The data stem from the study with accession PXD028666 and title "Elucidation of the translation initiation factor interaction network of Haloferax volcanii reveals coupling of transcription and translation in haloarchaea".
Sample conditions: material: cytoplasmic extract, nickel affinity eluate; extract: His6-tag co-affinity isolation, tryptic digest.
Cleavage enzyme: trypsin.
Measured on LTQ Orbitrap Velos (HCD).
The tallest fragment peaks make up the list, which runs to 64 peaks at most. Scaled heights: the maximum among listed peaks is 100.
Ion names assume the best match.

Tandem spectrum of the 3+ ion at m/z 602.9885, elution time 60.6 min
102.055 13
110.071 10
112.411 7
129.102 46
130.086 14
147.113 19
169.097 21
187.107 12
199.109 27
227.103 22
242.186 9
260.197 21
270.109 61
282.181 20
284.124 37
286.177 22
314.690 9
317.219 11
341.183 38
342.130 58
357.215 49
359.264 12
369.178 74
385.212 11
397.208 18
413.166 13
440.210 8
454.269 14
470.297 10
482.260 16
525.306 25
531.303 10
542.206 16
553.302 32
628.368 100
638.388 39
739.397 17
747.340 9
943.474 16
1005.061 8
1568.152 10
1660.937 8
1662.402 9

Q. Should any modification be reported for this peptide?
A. Nope.

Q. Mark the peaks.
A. 147.113 y1 | 260.197 y2 | 359.264 y3 | 628.368 y6 | 314.690 y6++ | 943.474 y9 | 242.186 b2 | 357.215 b3 | 454.269 b4 | 525.306 b5 | 638.388 b6 | 129.102 y1-H2O | 130.086 y1-NH3 | 739.397 y7-H2O | 270.109 int(PGD) | 282.181 int(PAL) | 284.124 int(DPA) | 341.183 int(KDP) | 342.130 int(PED) | 369.178 int(PGDV) | 385.212 int(GDVI) | 397.208 int(DPAL) | 413.166 int(PEDA) | 482.260 int(PGDVI) | 542.206 int(PEDAE) | 102.055 immonium E

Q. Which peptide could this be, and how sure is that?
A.
1. LKDPALPEDAEPGDVIK - very high, 99%

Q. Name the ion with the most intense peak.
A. What appears at m/z 628.368 is y6, namely the last 6 residues (PGDVIK), charge 1+.

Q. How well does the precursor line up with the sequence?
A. The calculated m/z equals 602.9876; accordingly, the error equals +1.4 ppm.

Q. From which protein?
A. DNA-directed RNA polymerase subunit Rpo5 (rpo5, A0A558GCC6), residues 40 to 56.

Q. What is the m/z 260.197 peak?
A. mz=260.197; ion=y2; description=the last 2 residues (IK), charge 1+